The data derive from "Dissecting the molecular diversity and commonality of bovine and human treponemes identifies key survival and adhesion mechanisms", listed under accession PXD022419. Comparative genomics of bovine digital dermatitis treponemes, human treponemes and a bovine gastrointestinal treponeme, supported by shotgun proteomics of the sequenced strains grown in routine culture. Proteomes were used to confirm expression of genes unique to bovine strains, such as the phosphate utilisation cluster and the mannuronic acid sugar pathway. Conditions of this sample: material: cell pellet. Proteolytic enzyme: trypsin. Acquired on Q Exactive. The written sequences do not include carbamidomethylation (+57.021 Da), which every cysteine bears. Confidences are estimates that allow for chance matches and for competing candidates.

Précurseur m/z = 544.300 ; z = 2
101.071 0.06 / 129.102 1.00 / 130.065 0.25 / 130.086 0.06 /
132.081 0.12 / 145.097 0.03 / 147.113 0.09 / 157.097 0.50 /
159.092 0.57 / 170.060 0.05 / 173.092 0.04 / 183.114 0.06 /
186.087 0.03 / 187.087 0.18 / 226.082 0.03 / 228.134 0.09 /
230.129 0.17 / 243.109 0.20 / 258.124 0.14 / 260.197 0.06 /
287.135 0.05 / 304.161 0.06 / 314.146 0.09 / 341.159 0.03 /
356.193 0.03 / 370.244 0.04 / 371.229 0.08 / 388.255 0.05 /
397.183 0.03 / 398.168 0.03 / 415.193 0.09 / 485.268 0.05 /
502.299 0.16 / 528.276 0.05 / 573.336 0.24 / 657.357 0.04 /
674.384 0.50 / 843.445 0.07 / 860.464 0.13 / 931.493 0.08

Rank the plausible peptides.
GVAWTANQLK
Match confidence: very strong

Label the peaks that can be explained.
101.07 is imm Q, 129.10 is a2, 130.09 is y1-NH3, 145.10 is int TA-CO, 147.11 is y1, 157.10 is b2, 159.09 is imm W, 173.09 is int TA, 186.09 is int AN, 228.13 is b3, 230.13 is int AW-CO, 243.11 is int NQ, 258.12 is int AW, 260.20 is y2, 287.14 is int TAN, 314.15 is int ANQ, 356.19 is int NQL, 370.24 is y3-H2O, 371.23 is y3-NH3, 388.26 is y3, 415.19 is int TANQ, 485.27 is y4-NH3, 502.30 is y4, 573.34 is y5, 657.36 is y6-NH3, 674.38 is y6, 860.46 is y7, 931.49 is y8